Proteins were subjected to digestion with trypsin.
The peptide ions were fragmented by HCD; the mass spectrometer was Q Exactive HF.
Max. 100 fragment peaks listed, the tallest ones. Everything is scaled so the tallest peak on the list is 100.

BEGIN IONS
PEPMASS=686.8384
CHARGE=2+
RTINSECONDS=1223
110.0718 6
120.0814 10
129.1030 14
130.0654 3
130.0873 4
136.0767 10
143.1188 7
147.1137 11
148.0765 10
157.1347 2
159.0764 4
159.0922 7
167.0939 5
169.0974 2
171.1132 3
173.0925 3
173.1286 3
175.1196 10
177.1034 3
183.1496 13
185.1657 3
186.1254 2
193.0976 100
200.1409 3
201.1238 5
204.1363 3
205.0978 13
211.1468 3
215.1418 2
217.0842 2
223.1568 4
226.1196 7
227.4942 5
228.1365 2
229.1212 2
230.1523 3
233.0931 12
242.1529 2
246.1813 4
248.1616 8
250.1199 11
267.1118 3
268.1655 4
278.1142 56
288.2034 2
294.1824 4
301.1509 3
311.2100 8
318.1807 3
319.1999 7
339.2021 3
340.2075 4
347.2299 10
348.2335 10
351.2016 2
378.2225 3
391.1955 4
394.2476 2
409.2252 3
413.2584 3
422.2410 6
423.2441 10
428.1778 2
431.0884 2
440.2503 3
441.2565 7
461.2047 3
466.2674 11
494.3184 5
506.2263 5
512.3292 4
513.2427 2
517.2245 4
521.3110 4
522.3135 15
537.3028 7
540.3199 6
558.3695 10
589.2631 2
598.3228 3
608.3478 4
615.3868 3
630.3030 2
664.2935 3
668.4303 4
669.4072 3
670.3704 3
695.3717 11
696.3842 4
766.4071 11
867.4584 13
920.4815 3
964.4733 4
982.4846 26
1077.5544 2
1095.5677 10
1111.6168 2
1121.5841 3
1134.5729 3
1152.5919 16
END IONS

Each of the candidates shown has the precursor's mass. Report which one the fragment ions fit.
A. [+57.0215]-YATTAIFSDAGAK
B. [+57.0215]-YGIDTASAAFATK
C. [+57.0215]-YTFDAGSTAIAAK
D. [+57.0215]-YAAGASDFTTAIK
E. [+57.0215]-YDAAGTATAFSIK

Option: B; peptide: [+57.0215]-YGIDTASAAFATK. Matching the b and y ions to the spectrum gives 2 for A, 15 for B, 2 for C, 2 for D and 3 for E.

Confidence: highly likely, 85%
Explained peaks:
imm. F: 120.0814
y1-H2O: 129.1030
y1-NH3: 130.0873
imm. Y: 136.0767
internal-GI-CO: 143.1188
y1: 147.1137
internal-AS: 159.0764
internal-GI: 171.1132
internal-TA: 173.0925
a1: 193.0976
internal-DT: 217.0842
y2-H2O: 230.1523
y2: 248.1616
a2: 250.1199
b2: 278.1142
internal-ASAA: 301.1509
y3: 319.1999
b3: 391.1955
y4: 466.2674
b4: 506.2263
y5: 537.3028
b5-H2O: 589.2631
y6: 608.3478
y7: 695.3717
y8: 766.4071
y9: 867.4584
y10-H2O: 964.4733
y10: 982.4846
y11-H2O: 1077.5544
y11: 1095.5677
y12-H2O: 1134.5729
y12: 1152.5919